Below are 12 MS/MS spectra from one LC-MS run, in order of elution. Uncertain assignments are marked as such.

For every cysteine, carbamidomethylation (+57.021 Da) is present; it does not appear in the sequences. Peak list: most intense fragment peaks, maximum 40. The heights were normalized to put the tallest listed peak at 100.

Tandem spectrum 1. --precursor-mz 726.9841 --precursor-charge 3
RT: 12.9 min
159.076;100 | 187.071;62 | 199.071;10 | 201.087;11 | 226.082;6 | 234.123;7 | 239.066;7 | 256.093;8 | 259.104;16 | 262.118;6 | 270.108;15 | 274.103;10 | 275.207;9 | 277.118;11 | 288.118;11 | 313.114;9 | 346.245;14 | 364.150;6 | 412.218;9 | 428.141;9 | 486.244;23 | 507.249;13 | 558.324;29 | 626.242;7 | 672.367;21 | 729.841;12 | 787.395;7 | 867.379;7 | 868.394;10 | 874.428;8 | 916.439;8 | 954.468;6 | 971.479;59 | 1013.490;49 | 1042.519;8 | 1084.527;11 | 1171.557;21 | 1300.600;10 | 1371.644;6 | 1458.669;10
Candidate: none found

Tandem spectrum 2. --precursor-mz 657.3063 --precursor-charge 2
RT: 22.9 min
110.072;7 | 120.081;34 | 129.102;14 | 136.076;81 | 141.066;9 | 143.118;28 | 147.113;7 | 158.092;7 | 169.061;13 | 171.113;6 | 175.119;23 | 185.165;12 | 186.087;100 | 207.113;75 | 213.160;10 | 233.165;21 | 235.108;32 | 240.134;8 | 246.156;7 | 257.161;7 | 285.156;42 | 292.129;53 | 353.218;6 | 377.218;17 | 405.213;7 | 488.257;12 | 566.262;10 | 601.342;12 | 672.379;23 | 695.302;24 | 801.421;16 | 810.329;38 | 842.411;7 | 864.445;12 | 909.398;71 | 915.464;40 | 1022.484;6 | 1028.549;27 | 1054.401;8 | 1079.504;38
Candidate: AYGIVDEVM(diox)ER [85%]; else none of these [15%]
Bonds covered: 7 of 10
Labelled peaks: 136.076 (imm(Y)); 143.118 (internal GI-CO); 158.092 (y1-NH3+); 171.113 (internal GI); 175.119 (y1+); 185.165 (internal IV-CO); 207.113 (a2+); 213.160 (internal IV); 235.108 (b2+); 292.129 (b3+); 377.218 (a4+); 405.213 (b4+); 566.262 (y4+); 695.302 (y5+); 810.329 (y6+); 909.398 (y7+); 1022.484 (y8+); 1079.504 (y9+)

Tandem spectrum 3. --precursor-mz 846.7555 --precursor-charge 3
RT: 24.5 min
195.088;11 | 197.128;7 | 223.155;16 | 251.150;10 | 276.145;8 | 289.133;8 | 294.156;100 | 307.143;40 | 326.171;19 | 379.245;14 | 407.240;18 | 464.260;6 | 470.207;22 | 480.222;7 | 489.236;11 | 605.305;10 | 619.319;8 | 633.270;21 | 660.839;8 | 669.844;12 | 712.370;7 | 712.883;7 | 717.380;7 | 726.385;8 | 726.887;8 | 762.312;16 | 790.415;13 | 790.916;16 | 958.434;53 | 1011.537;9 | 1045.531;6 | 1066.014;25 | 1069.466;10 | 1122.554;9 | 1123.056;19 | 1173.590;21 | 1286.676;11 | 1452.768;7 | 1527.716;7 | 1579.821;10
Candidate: VGHIGLYRDPETLQPVEYYCK as its M+1 isotope [99%]
Bonds covered: 12 of 20
Labelled peaks: 195.088 (internal GH); 197.128 (internal PV); 223.155 (internal HI-CO); 251.150 (internal HI); 276.145 (b3-H2O+); 289.133 (y2-H2O+); 294.156 (b3+); 307.143 (y2+); 326.171 (internal PVE); 379.245 (a4+); 407.240 (b4+); 464.260 (b5+); 470.207 (y3+); 489.236 (internal PVEY); 619.319 (b11++); 633.270 (y4+); 660.839 (b12-H2O++); 669.844 (b12++); 717.380 (b13-H2O++); 726.385 (b13++); 726.887 (b13++ M+1); 762.312 (y5+); 790.415 (b14++); 790.916 (b14++ M+1); 958.434 (y7+); 1011.537 (b9+); 1066.014 (y17++); 1069.466 (y8-NH3+); 1122.554 (y18++); 1123.056 (y18++ M+1); 1579.821 (b14+)

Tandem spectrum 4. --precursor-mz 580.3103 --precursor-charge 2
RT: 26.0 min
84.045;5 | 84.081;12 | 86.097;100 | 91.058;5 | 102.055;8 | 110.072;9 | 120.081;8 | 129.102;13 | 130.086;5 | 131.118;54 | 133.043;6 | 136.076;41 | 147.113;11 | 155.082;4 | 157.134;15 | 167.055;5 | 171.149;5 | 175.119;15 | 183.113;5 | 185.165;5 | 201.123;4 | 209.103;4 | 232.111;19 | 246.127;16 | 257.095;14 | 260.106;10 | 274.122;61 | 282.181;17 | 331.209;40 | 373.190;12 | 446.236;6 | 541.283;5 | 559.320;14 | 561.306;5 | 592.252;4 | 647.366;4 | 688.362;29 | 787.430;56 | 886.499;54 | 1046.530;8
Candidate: none found

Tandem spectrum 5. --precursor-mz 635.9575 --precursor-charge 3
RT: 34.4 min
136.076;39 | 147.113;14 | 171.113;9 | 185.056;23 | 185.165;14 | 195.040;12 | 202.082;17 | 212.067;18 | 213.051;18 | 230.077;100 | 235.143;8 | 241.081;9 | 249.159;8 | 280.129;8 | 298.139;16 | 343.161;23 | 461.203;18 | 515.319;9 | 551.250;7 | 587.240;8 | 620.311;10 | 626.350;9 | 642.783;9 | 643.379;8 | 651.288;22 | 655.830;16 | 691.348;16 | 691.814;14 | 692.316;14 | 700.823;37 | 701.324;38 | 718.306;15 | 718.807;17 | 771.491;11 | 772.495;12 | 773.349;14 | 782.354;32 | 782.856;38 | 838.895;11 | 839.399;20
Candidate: DNLYVAEAYADQGPTLK plus a calcium ion in place of two protons (+37.947 Da), site not determined [40%]; else none of these [60%]
Labelled peaks: 136.076 (imm(Y)); 147.113 (y1+); 171.113 (internal VA); 202.082 (a2+); 212.067 (b2-H2O+); 213.051 (b2-NH3+); 230.077 (b2+); 249.159 (y5-H2O++); 343.161 (b3+); 515.319 (y5+); 626.350 (y6-NH3+); 643.379 (y6+); 651.288 (y12++); 691.814 (y13-H2O++); 692.316 (y13-NH3++); 700.823 (y13++); 701.324 (y13++ M+1); 773.349 (y14-H2O++); 782.354 (y14++); 782.856 (y14++ M+1); 838.895 (y15++); 839.399 (y15++ M+1)

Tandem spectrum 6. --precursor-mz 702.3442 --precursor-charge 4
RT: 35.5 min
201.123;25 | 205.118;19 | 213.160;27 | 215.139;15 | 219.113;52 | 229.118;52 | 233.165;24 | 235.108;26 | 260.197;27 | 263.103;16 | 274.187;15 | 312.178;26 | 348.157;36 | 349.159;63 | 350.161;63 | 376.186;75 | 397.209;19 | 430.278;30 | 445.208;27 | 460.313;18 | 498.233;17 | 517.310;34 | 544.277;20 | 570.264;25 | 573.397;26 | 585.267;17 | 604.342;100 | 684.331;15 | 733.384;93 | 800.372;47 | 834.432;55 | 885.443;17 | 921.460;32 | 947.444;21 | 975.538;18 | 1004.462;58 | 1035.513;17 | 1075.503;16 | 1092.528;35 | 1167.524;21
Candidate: IDMDVKIDFISVSSYGNSTESSGVVR as its M+1 isotope [90%]
Bonds covered: 10 of 25
Labelled peaks: 201.123 (a2+); 229.118 (b2+); 274.187 (y2+); 376.186 (internal IDF); 430.278 (y4+); 517.310 (y5+); 604.342 (y6+); 733.384 (y7+); 834.432 (y8+); 921.460 (y9+); 1035.513 (y10+); 1075.503 (y11-NH3+); 1092.528 (y11+)

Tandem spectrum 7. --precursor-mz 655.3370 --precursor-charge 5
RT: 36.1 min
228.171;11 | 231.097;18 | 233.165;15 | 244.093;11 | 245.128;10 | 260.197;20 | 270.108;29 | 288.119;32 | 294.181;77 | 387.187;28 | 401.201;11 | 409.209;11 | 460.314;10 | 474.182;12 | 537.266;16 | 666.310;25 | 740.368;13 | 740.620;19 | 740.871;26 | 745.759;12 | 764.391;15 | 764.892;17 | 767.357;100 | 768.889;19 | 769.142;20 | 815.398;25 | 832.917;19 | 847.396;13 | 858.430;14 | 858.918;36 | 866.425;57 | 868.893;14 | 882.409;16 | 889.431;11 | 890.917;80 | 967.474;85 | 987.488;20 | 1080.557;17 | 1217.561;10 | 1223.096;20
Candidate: SLIGTEVKPFTAEAYHN(deam)GKFITVTEQDFK as its M+1 isotope [90%]
Bonds covered: 11 of 28
Labelled peaks: 228.171 (internal VK); 231.097 (internal TE); 244.093 (internal QD); 245.128 (internal PF); 270.108 (internal GTE-H2O); 288.119 (internal GTE); 294.181 (y2+); 387.187 (internal GTEV); 401.201 (internal IGTE); 409.209 (y3+); 474.182 (internal TEQD); 537.266 (y4+); 666.310 (y5+); 764.391 (y13++); 764.892 (y13++ M+1); 767.357 (y6+); 815.398 (y21+++); 832.917 (y14++); 866.425 (y7+); 967.474 (y8+); 1080.557 (y9+)

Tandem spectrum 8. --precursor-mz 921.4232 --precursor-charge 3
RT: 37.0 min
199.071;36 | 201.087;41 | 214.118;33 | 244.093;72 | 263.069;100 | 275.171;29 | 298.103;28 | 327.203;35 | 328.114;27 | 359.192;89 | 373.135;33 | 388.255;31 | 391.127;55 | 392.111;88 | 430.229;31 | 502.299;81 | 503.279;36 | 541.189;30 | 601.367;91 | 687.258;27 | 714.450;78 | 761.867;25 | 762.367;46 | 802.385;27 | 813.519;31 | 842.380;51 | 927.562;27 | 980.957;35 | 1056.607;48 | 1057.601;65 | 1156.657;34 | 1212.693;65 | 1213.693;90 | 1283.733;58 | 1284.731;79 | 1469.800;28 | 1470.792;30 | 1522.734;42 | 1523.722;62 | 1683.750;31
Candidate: DM(ox)QLEAVYICPVCGHTVLDN(deam)APDK [75%]; else none of these [25%]
Labelled peaks: 199.071 (b2-CH4SO+); 263.069 (b2+); 359.192 (y3+); 391.127 (b3+); 430.229 (y4+); 687.258 (b6-NH3+); 762.367 (y14++); 842.380 (y15++); 1523.722 (y14+); 1683.750 (y15+)

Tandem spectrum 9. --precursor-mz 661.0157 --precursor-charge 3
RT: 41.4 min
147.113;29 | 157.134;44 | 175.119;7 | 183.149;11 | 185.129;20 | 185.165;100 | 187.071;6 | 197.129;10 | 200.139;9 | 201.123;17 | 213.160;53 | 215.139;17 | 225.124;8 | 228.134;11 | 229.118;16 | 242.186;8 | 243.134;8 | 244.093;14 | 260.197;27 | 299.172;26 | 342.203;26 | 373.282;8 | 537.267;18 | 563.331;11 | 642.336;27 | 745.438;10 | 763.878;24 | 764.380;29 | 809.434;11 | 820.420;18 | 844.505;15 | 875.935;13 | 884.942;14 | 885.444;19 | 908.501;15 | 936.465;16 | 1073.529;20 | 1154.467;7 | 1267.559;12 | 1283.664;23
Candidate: IVELGGEPIHDW(kyn)EEILK [85%]; else none of these [15%]
Bonds covered: 9 of 16
Labelled peaks: 147.113 (y1+); 185.165 (a2+); 187.071 (internal GE); 201.123 (internal VE-CO); 213.160 (b2+); 215.139 (internal EL-CO); 225.124 (internal EL-H2O); 228.134 (internal LGG); 229.118 (internal VE); 242.186 (y2-H2O+); 243.134 (internal EL); 244.093 (internal GGE); 260.197 (y2+); 342.203 (b3+); 373.282 (y3+); 537.267 (y8++); 642.336 (y10++); 763.878 (y13++); 764.380 (y13++ M+1); 820.420 (y14++); 875.935 (y15-H2O++); 884.942 (y15++); 885.444 (y15++ M+1); 908.501 (b9+); 936.465 (y7+); 1073.529 (y8+); 1283.664 (y10+)

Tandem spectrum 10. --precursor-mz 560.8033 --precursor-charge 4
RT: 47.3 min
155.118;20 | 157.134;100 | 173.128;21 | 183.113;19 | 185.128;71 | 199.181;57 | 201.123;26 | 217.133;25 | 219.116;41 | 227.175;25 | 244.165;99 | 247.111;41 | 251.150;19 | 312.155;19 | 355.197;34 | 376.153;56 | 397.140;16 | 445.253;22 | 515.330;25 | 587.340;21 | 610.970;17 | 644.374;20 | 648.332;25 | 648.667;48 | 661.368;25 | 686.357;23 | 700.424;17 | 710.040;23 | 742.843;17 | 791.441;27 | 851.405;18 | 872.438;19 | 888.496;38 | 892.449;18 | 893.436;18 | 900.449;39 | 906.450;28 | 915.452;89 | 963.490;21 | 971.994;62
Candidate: no peptide assigned

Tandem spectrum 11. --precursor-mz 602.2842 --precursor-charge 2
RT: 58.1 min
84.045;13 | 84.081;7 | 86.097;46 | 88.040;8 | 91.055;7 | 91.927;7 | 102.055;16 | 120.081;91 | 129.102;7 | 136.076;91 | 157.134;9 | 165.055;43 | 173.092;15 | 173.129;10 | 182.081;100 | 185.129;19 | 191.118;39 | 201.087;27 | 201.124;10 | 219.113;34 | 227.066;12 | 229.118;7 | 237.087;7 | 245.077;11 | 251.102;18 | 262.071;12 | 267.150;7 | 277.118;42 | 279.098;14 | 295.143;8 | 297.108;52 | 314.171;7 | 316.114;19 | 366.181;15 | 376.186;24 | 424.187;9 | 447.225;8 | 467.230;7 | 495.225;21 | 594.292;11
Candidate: AFFEVLAEN(deam)Y [99%]
Bonds covered: 6 of 9
Labelled peaks: 84.045 (imm(E-H2O)); 86.097 (imm(L/I)); 102.055 (imm(E)); 120.081 (imm(F)); 136.076 (imm(Y)); 157.134 (internal LA-CO); 173.092 (internal AE-CO); 182.081 (y1+); 185.129 (internal LA); 191.118 (a2+); 201.087 (internal AE); 201.124 (internal EV-CO); 219.113 (b2+); 227.066 (internal EN(deam)-H2O); 229.118 (internal EV); 245.077 (internal EN(deam)); 267.150 (internal FF-CO); 277.118 (internal FE); 279.098 (y2-H2O+); 295.143 (internal FF); 297.108 (y2+); 314.171 (internal LAE); 316.114 (internal AEN(deam)); 366.181 (b3+); 376.186 (internal FEV); 424.187 (internal FFE); 467.230 (a4+); 495.225 (b4+); 594.292 (b5+)

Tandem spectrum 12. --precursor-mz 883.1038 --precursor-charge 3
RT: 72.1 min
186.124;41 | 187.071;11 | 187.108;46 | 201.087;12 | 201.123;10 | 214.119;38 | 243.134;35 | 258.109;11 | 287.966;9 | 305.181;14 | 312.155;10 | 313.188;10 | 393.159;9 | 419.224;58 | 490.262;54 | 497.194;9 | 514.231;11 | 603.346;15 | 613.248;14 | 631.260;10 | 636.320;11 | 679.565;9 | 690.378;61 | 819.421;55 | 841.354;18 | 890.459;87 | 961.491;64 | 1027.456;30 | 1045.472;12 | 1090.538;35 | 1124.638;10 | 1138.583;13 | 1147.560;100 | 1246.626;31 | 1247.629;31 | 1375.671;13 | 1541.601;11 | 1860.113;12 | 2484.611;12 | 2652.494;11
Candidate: SVEDAEELTALLEVGEAAESIANSAK as its M+1 isotope [99%]
Bonds covered: 15 of 25
Labelled peaks: 187.071 (internal DA); 187.108 (b2+); 201.087 (internal AE); 201.123 (y2-NH3+); 243.134 (internal EL); 258.109 (internal GEA); 305.181 (y3+); 419.224 (y4+); 490.262 (y5+); 603.346 (y6+); 613.248 (b6-H2O+); 631.260 (b6+); 690.378 (y7+); 819.421 (y8+); 890.459 (y9+); 961.491 (y10+); 1027.456 (b10-H2O+); 1045.472 (b10+); 1090.538 (y11+); 1147.560 (y12+); 1246.626 (y13+); 1247.629 (y13+ M+1); 1375.671 (y14+)

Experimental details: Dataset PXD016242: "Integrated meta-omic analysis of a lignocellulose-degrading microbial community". Sample conditions: organism: SEM1b microbial consortium (Ruminiclostridium thermocellum, Coprothermobacter proteolyticus, Methanothermobacter thermautotrophicus and others); material: cells from culture; medium: spruce cellulose medium; time: 13 h. Enzyme: trypsin. Mass spectrometer Q Exactive, fragmentation HCD.